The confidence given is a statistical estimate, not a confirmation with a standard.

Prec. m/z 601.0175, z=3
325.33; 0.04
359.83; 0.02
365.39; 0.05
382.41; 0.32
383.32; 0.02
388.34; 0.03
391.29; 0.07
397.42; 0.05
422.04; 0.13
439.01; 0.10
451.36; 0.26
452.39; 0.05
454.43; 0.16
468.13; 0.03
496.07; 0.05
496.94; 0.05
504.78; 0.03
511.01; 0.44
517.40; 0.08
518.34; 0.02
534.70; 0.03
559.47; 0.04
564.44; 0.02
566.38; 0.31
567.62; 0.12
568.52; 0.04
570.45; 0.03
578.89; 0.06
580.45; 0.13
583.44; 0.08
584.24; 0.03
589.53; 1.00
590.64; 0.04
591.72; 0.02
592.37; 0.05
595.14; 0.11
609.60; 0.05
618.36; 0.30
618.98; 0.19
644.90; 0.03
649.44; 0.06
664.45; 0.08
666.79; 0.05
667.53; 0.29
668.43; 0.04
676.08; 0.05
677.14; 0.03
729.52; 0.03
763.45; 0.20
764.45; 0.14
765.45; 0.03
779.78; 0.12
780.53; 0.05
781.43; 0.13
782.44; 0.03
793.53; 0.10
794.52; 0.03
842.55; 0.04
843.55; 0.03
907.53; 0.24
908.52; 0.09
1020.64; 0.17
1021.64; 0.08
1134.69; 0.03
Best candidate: [TMTpro]-LVFENLNTDK[TMTpro]
Estimated probability: 99%
Not ruled out: none found
Chemical formula: C69[13C]14H135N15[15N]4O24; Mass error: +1.6 ppm; Cleavages seen: 8 of 9; Protein: RCG26937 (rCG_26937, A6HLR5); Position in protein: 54-63; Order taken from the database: L1-V2
Peak annotations:
b6^2 511.01
y2 566.38
b8^2 618.36
y1 451.36
b5 907.53
y4-18 763.45
b6 1020.64
b5^2 454.43
y4 781.43
prec-18^3 595.14
b4 793.53
y5-18^2 439.01
b5 iso1 908.52
b2 517.40
b3 664.45
b6 iso1 1021.64
y4^2 391.29
y3-18 649.44
b9^2 676.08
y1 iso1 452.39
b7 1134.69
b4 iso1 794.52
y4 iso1 782.44
y6^2 504.78
b2 iso1 518.34

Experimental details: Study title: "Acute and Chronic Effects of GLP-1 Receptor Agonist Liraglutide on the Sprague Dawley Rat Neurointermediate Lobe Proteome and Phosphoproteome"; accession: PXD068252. Origin (species): Rattus norvegicus. Sample conditions: material: neurointermediate lobe of pituitary; strain: Sprague Dawley; fraction: 10. Digested with trypsin. Instrument: Orbitrap Fusion Lumos (fragmentation by CID). MS2 resolution: low (0.5 m/z tolerance).